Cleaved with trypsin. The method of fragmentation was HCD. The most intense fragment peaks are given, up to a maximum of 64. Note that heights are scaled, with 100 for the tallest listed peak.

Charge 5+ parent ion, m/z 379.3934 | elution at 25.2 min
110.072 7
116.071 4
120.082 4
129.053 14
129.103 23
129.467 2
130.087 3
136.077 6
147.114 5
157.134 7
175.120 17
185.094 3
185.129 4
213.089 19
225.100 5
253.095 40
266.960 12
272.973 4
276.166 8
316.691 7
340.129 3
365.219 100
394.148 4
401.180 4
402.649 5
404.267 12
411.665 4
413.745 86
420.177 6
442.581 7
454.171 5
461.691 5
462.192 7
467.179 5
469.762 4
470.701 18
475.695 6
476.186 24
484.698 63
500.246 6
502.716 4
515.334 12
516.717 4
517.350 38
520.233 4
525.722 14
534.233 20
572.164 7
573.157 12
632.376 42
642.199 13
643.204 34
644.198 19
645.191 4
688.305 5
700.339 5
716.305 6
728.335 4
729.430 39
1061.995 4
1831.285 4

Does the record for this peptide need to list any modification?
The answer is no.

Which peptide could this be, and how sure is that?
DHSNNDREVPPDLTKR
ID confidence: almost certain

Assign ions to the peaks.
175.120 y1 | 404.267 y3 | 517.350 y4 | 632.376 y5 | 316.691 y5++ | 729.430 y6 | 365.219 y6++ | 413.745 y7++ | 276.166 y7+++ | 442.581 y11+++ | 253.095 b2 | 340.129 b3 | 454.171 b4 | 420.177 b7++ | 484.698 b8++ | 534.233 b9++ | 411.665 b7-NH3++ | 475.695 b8-H2O++ | 476.186 b8-NH3++ | 525.722 b9-NH3++ | 225.100 a2 | 185.094 internal PD-CO | 213.089 internal PD | 401.180 internal DRE | 500.246 internal DREV | 110.072 immonium H